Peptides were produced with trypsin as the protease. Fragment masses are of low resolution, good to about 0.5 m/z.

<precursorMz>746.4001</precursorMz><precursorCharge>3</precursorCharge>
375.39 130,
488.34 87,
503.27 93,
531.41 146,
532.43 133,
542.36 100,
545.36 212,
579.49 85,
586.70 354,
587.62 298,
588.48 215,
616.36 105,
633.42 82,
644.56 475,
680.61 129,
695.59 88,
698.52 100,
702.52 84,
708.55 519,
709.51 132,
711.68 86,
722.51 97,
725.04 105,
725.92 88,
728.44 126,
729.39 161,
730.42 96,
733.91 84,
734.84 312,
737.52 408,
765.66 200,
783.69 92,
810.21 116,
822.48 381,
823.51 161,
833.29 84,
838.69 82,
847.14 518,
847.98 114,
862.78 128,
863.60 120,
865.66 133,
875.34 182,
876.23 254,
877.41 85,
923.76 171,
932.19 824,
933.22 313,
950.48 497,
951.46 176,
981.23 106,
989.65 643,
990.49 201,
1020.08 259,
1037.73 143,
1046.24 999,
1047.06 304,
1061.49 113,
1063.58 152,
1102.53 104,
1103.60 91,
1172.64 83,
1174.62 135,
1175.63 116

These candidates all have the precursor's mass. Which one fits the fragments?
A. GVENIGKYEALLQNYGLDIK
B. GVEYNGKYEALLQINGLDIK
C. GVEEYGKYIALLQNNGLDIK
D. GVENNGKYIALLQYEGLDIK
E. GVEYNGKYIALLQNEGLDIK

The answer is A.

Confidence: near certain
Annotation: 375.39 = y3, 488.34 = y4, 545.36 = y5, 822.48 = y7, 950.48 = y8, 1063.58 = y9, 1061.49 = b10, 531.41 = b10^2+, 1174.62 = b11, 644.56 = b12^2+, 765.66 = b14^2+, 847.14 = b15^2+, 932.19 = b17^2+, 989.65 = b18^2+, 1046.24 = b19^2+, 542.36 = a6, 708.55 = b13^2+ or y6, 823.51 = y7 M+1, 951.46 = y8 M+1, 1175.63 = b11 M+1